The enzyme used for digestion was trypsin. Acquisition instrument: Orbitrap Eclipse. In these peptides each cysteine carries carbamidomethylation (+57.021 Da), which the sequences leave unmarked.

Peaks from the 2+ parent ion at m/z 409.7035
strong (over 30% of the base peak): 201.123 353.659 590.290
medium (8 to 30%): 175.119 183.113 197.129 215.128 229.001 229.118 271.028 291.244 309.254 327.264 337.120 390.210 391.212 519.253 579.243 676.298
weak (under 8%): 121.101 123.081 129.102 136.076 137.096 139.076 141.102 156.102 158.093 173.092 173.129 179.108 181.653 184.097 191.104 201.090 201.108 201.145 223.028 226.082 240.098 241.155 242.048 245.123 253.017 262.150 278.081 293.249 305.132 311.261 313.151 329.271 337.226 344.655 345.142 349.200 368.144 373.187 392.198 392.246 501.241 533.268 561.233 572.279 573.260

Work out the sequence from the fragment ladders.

Taking the precursor at m/z 409.7035 with its charge of 2+, we get a neutral mass of 817.392 Da.

We read the y series from the C-terminus, starting from water plus a proton (19.018):
y1 175.119: +156.101 = R
y2 262.150: +87.031 = S
y3 390.210: +128.060 = Q
y4 519.253: +129.043 = E
y5 590.290: +71.037 = A
The whole peptide (MH+) lies 228.11 above the last y ion, matching a gap consistent with D + L/I, or E + V, or M + P

These steps get as far as (228.11 Da)AEQSR, leaving the gaps open.

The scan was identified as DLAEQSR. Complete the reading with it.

- DL: calculated 228.111, observed 228.11
The whole peptide comes to 817.393 Da, against 817.392 measured.

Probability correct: 99%
Annotated peaks:
ion	m/z
y1-NH3	158.093
y1	175.119
a2	201.123
b2	229.118
y2-NH3	245.123
y2	262.150
int(EQS)	345.142
y3-NH3	373.187
y3	390.210
y4-H2O	501.241
y4	519.253
y5-H2O	572.279
y5-NH3	573.260
y5	590.290